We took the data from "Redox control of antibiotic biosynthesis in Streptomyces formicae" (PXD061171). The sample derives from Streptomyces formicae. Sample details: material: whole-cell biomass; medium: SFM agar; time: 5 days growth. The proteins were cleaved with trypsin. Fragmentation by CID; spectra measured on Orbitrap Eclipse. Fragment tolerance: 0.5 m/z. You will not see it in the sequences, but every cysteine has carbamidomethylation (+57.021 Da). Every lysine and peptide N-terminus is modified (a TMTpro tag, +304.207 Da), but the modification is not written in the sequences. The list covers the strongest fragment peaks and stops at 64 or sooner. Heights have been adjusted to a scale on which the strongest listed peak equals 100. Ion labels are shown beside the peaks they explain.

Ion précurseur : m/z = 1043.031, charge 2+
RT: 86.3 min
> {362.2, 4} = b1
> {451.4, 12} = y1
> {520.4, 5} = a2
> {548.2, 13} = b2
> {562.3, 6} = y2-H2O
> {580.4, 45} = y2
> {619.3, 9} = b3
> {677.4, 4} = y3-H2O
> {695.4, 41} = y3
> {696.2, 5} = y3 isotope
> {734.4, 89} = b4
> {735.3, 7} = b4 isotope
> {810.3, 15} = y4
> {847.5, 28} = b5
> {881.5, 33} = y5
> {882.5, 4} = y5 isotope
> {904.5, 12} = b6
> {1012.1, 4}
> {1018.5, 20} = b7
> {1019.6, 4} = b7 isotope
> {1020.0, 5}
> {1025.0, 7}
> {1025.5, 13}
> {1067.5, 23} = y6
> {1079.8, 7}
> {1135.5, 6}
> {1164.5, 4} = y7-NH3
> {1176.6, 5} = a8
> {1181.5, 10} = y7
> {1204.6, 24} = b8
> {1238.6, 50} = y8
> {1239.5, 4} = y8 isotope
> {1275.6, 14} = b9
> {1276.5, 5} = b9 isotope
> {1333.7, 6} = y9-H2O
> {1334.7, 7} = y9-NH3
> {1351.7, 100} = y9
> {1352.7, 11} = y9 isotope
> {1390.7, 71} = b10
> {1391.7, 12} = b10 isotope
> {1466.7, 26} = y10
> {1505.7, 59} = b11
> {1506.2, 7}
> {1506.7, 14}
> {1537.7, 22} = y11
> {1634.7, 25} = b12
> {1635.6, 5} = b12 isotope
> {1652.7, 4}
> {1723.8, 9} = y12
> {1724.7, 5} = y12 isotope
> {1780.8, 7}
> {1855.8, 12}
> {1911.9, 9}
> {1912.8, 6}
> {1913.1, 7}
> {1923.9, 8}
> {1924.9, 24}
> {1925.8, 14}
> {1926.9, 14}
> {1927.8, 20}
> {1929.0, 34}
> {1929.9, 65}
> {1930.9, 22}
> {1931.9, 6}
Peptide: GWADLGNWADDEK
Assignment confidence: near certain, 99%
Modifications: only the fixed ones
Formula: C81[13C]14H139N19[15N]4O29
Calculated mass: 2084.0460 Da
Matched intensity: 73%
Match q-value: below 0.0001
Organism: Streptomyces formicae
Neutral mass: 2084.047 Da
Order not fixed by the main ion series: none